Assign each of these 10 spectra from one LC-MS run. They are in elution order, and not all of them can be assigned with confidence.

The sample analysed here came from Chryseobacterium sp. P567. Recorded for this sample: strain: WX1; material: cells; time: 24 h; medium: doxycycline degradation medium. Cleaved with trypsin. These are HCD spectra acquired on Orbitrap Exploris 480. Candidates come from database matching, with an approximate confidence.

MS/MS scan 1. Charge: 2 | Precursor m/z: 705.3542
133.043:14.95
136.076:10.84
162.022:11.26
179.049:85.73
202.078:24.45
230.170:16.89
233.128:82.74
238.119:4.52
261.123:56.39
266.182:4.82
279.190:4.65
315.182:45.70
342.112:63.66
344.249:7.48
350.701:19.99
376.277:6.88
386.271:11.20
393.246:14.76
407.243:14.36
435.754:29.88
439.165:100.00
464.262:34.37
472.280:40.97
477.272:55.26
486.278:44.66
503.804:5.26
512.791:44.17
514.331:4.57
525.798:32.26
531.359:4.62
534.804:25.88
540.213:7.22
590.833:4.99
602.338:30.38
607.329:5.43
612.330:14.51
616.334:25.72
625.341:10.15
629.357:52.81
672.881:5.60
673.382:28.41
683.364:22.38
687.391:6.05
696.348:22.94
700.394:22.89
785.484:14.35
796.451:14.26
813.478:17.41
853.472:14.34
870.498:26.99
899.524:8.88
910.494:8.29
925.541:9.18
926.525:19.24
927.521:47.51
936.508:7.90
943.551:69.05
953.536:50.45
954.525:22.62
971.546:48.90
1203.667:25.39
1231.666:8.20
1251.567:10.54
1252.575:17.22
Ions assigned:
  179.049 y1
  342.112 y2
  439.165 y3
  540.213 y4
  386.271 b1
  514.331 b2
  629.357 b3
  700.394 b4
  813.478 b5
  407.243 b5(2+)
  870.498 b6
  435.754 b6(2+)
  971.546 b7
  486.278 b7(2+)
  534.804 b8(2+)
  1231.666 b9
  616.334 b9(2+)
  612.330 b3-NH3
  683.364 b4-NH3
  796.451 b5-NH3
  853.472 b6-NH3
  953.536 b7-H2O
  954.525 b7-NH3
  477.272 b7-H2O(2+)
  525.798 b8-H2O(2+)
  607.329 b9-H2O(2+)
  785.484 a5
  943.551 a7
  1203.667 a9
  696.348 prec-H2O(2+)
  233.128 int PY-CO
  261.123 int PY
  133.043 imm(C(cam))
  136.076 imm(Y)
  230.170 tag ion
Assignment: (+229.16)-RQDAIGTPYC(+57.02), 99%

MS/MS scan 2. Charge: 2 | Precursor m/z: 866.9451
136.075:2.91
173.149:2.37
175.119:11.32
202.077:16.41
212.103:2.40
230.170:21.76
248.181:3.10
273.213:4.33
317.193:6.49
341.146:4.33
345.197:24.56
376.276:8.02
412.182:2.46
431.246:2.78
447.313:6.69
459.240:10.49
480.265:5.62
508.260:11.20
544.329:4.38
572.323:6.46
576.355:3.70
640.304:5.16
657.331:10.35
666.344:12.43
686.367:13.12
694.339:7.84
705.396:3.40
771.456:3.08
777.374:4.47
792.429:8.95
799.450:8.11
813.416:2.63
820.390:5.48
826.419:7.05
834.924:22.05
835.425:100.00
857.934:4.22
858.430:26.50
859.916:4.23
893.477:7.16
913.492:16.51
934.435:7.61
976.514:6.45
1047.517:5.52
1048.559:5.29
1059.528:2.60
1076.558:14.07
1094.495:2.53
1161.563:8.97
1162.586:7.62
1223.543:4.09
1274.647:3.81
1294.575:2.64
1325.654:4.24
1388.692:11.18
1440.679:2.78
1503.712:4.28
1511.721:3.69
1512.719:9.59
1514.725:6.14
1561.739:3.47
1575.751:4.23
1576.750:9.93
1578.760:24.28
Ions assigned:
  175.119 y1
  317.193 y3
  657.331 y6
  820.390 y7
  934.435 y8
  1047.517 y9
  1161.563 y10
  1274.647 y11
  1388.692 y12
  345.197 b1
  459.240 b2
  572.323 b3
  686.367 b4
  799.450 b5
  913.492 b6
  1076.558 b7
  640.304 y6-NH3
  1059.528 b7-NH3
  431.246 a2
  544.329 a3
  771.456 a5
  1048.559 a7
  857.934 prec-H2O(2+)
  858.430 prec-NH3(2+)
  341.146 int PNE
  412.182 int PNEA
  136.075 imm(Y)
  230.170 tag ion
Assignment: (+229.16)-DNLNLNYPNEAAR, 99%

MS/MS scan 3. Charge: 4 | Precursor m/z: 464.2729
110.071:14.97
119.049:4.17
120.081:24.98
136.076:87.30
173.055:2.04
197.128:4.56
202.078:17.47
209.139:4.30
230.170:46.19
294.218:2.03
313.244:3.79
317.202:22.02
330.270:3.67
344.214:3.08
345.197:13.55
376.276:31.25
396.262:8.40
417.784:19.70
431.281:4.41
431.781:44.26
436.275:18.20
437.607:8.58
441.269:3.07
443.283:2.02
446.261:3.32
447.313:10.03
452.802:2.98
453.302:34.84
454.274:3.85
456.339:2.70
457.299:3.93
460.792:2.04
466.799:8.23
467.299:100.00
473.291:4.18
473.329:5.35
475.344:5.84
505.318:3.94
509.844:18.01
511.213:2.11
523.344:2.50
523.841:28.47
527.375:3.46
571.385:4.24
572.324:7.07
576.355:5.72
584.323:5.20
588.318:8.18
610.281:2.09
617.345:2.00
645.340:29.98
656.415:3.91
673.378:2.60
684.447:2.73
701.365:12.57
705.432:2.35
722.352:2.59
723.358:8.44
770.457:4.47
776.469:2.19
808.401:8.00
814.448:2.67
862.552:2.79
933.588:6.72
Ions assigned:
  376.276 y1
  473.291 y2
  588.318 y3
  645.340 y4
  808.401 y5
  294.218 b1(2+)
  396.262 b3(2+)
  862.552 b4
  431.781 b4(2+)
  933.588 b5
  467.299 b5(2+)
  523.841 b6(2+)
  173.055 int GD
  120.081 imm(F)
  136.076 imm(Y)
  230.170 tag ion
Assignment: (+229.16)-K(+229.16)FGAAIYGDD(-18.01)K(+229.16), 80%; (+229.16)-K(+229.16)FGAAIYGD(-18.01)DK(+229.16), 10%
The doubt is over which residue is modified.

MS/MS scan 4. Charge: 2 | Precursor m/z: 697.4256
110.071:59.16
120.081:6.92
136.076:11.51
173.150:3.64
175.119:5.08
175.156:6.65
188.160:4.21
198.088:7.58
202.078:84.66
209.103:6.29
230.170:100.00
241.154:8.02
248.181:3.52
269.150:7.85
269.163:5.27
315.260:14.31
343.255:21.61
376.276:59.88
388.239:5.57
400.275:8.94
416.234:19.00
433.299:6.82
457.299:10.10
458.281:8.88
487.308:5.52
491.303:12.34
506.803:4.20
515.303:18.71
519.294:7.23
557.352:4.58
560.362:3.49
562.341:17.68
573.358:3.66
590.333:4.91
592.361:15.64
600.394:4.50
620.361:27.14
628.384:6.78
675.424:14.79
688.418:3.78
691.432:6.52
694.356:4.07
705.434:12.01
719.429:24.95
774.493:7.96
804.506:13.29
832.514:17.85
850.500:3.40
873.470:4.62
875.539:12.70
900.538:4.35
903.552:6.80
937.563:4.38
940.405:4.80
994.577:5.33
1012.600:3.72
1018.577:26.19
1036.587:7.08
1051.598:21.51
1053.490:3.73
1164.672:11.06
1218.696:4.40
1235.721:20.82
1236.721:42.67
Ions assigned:
  376.276 y1
  491.303 y2
  562.341 y3
  675.424 y4
  774.493 y5
  937.563 y6
  994.577 y7
  1051.598 y8
  343.255 b1
  400.275 b2
  457.299 b3
  620.361 b4
  719.429 b5
  832.514 b6
  903.552 b7
  1018.577 b8
  315.260 a1
  691.432 a5
  688.418 prec-H2O(2+)
  136.076 imm(Y)
  230.170 tag ion
Assignment: (+229.16)-LGGYVIADK(+229.16), 99%

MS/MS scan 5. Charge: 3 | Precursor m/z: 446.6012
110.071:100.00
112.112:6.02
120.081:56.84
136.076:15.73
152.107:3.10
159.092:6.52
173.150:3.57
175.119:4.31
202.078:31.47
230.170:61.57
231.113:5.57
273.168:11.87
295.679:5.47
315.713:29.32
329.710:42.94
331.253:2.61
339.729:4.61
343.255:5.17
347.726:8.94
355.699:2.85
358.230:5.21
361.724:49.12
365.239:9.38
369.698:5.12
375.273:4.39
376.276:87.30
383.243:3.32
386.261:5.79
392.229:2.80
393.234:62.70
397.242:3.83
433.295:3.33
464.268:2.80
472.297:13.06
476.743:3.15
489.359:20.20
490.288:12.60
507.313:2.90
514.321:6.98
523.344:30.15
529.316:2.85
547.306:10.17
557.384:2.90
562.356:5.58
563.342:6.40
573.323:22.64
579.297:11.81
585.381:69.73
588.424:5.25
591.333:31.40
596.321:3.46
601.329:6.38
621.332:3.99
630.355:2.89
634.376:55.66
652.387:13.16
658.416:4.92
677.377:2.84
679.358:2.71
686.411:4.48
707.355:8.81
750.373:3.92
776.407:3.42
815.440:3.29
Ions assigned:
  376.276 y1
  523.344 y2
  652.387 y3
  383.243 y4(2+)
  393.234 b1
  490.288 b2
  573.323 b3
  686.411 b4
  634.376 y3-H2O
  365.239 a1
  658.416 a4
  120.081 imm(F)
  136.076 imm(Y)
  230.170 tag ion
Assignment: (+229.16)-YPT(-18.01)IEFK(+229.16), 50%; (+229.16)-YPTIE(-18.01)FK(+229.16), 15%
The doubt is over which residue is modified.

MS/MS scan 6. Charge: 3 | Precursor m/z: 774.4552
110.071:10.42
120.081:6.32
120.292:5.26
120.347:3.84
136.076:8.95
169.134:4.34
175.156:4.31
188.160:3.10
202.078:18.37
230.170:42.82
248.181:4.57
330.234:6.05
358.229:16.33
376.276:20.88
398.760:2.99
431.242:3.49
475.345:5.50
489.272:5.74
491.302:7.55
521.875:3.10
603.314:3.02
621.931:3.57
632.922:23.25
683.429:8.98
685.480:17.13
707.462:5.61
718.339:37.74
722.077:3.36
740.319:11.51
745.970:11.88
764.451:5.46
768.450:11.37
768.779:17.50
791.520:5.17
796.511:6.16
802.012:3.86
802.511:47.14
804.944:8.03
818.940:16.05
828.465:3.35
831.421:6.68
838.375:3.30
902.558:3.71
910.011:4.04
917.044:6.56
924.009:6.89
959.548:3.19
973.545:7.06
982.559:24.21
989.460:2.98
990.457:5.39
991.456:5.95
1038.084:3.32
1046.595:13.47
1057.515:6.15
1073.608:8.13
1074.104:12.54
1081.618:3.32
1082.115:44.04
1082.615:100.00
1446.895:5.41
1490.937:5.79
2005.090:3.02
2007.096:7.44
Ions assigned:
  376.276 y1
  475.345 y2
  685.480 y4
  521.875 y5(2+)
  621.931 y7(2+)
  1490.937 y9
  745.970 y9(2+)
  802.511 y10(2+)
  917.044 y12(2+)
  982.559 y13(2+)
  358.229 b1
  489.272 b2
  603.314 b3
  718.339 b4
  831.421 b5
  818.940 b10(2+)
  924.009 b12(2+)
  973.545 b13(2+)
  330.234 a1
  768.450 prec-H2O(3+)
  768.779 prec-NH3(3+)
  230.170 tag ion
Assignment: (+229.16)-QMNDLPESLK(+229.16)PIVK(+229.16) and a sodium ion in place of a proton (+21.982 Da), position not fixed by the fragments, 90%

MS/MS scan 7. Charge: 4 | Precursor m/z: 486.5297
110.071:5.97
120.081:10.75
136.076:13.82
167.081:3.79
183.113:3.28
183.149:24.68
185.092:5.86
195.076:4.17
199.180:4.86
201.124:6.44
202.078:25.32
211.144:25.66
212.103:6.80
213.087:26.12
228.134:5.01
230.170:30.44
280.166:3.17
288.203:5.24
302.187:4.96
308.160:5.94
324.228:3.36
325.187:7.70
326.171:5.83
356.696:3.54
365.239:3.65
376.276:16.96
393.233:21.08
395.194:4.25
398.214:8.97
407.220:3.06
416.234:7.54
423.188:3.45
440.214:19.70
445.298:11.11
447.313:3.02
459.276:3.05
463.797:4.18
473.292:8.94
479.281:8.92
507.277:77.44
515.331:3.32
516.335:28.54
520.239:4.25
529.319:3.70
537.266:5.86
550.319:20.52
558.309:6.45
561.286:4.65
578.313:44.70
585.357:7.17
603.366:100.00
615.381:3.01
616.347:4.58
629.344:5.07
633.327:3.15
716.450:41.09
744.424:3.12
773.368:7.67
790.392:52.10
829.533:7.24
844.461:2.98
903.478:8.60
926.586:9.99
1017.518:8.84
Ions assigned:
  376.276 y1
  445.298 y2
  516.335 y3
  603.366 y4
  302.187 y4(2+)
  716.450 y5
  829.533 y6
  926.586 y7
  463.797 y7(2+)
  393.233 b1
  507.277 b2
  578.313 b3
  790.392 b5
  903.478 b6
  1017.518 b7
  585.357 y4-H2O
  561.286 b3-NH3
  773.368 b5-NH3
  365.239 a1
  479.281 a2
  550.319 a3
  183.113 int IS-H2O
  183.149 int PL-CO
  185.092 int PD-CO
  201.124 int IS
  211.144 int PL
  212.103 int NP
  213.087 int PD
  228.134 int LN
  324.228 int PLI
  325.187 int LNP
  326.171 int PDL
  440.214 int PDLN
  537.266 int PDLNP
  136.076 imm(Y)
  230.170 tag ion
Assignment: (+229.16)-YNAPDLNPLISAS(-18.01)K(+229.16), 90%

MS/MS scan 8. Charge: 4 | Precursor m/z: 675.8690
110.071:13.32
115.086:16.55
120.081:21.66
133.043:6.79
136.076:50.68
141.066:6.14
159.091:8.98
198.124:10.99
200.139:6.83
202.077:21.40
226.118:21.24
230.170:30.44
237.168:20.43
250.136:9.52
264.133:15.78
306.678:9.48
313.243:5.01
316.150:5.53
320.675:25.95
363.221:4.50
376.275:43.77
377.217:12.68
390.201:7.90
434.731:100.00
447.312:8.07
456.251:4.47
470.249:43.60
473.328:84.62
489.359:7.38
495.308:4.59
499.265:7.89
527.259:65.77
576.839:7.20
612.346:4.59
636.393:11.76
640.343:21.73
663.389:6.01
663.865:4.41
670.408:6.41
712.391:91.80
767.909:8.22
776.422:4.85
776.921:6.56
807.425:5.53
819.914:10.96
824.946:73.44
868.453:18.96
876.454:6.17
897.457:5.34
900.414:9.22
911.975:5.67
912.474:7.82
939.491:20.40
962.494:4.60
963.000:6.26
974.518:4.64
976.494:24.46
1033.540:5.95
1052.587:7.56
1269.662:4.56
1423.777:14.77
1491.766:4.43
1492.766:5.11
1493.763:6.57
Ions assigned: no assignments
Assignment: none found

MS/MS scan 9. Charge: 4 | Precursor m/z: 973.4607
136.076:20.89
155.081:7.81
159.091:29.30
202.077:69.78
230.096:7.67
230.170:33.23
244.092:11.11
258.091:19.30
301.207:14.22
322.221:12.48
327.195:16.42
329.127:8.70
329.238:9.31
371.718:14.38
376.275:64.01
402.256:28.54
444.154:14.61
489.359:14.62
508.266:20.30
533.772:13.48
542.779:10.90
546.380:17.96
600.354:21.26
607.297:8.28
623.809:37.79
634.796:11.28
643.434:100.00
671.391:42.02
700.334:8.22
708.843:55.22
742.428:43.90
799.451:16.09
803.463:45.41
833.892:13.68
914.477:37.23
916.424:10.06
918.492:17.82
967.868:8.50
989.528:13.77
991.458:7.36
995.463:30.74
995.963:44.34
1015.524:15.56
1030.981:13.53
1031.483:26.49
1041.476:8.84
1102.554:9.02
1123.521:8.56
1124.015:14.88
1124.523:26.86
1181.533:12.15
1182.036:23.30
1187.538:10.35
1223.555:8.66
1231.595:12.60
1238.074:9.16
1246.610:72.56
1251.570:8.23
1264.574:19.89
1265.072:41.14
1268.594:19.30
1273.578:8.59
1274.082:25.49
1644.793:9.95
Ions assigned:
  376.275 y1
  489.359 y2
  546.380 y3
  643.434 y4
  322.221 y4(2+)
  803.463 y5
  918.492 y6
  989.528 y7
  1246.610 y9
  623.809 y9(2+)
  916.424 y14(2+)
  995.463 y16(2+)
  1030.981 y17(2+)
  1124.015 y18(2+)
  1181.533 y19(2+)
  1238.074 y20(2+)
  301.207 b1
  402.256 b2
  600.354 b4
  671.391 b5
  742.428 b6
  799.451 b7
  914.477 b8
  1015.524 b9
  1102.554 b10
  1231.595 b11
  1644.793 b15
  1265.072 y21-NH3(2+)
  155.081 int PG
  230.096 int PC(+57.02)-CO
  244.092 int EN
  258.091 int PC(+57.02)
  329.127 int PC(+57.02)A
  444.154 int PC(+57.02)AD
  136.076 imm(Y)
  159.091 imm(W)
  230.170 tag ion
  995.963 y16(2+) isotope
  1031.483 y17(2+) isotope
  1124.523 y18(2+) isotope
  1182.036 y19(2+) isotope
Assignment: (+229.16)-ATPTAAGDTSENALDWAGTYEATVPC(+57.02)ADC(+57.02)PGIK(+229.16) with a sodium ion in place of a proton (+21.982 Da) (unlocalised), 90%

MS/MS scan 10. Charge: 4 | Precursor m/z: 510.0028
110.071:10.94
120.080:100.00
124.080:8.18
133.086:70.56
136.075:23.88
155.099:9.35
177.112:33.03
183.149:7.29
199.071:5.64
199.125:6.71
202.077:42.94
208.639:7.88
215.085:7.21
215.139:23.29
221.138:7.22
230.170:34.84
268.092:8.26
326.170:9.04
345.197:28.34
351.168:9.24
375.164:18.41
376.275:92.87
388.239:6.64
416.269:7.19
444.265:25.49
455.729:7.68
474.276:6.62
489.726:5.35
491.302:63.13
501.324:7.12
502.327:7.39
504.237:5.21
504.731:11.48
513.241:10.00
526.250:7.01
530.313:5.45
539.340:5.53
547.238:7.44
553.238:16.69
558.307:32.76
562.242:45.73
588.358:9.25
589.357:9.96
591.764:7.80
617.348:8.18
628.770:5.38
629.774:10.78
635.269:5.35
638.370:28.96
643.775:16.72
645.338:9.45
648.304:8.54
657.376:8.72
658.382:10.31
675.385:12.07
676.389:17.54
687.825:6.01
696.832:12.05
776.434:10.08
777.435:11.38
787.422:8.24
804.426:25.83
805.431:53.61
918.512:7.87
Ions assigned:
  376.275 y1
  491.302 y2
  638.370 y3
  591.764 y7(2+)
  648.304 y8(2+)
  696.832 y9(2+)
  345.197 b1
  444.265 b2
  558.307 b3
  645.338 b4
  474.276 y2-NH3
  687.825 y9-H2O(2+)
  416.269 a2
  530.313 a3
  617.348 a4
  120.080 imm(F)
  136.075 imm(Y)
  230.170 tag ion
Assignment: (+229.16)-DVNSPIDDYLFDK(+229.16) plus a calcium ion in place of two protons (+37.947 Da), site not determined, 90%